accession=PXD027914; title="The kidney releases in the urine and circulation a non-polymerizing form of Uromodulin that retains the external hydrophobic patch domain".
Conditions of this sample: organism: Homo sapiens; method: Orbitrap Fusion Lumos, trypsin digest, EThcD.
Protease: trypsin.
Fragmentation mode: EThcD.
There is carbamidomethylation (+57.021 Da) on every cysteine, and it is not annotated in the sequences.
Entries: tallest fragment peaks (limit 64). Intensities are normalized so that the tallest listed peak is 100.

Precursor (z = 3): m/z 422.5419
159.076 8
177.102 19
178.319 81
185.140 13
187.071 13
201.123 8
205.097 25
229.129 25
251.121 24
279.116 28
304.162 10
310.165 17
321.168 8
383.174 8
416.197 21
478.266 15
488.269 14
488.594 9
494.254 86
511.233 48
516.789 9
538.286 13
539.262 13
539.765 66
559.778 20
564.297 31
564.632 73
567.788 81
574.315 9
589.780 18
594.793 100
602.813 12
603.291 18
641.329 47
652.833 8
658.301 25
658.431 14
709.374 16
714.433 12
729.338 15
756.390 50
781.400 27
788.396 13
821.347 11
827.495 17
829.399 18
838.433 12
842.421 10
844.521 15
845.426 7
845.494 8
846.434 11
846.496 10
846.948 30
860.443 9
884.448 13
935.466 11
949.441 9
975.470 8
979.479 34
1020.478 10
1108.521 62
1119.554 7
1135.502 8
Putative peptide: MFSQFALHER [firm, 99%]
PTMs: none; Matched intensity: 36%; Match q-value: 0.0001; Observed mass: 1264.604 Da; Stretches of unproven order: none
Peak annotations: a2 251.12, b2 279.12, y2 304.16, c3 383.17, y8^2 494.25, c4 511.23, z4 538.29, z9^2 559.78, y9^2 567.79, c5 658.30, c6 729.34, z6 756.39, c7 842.42, z7 884.45, c8 979.48, c9 1108.52, z9+H 1119.55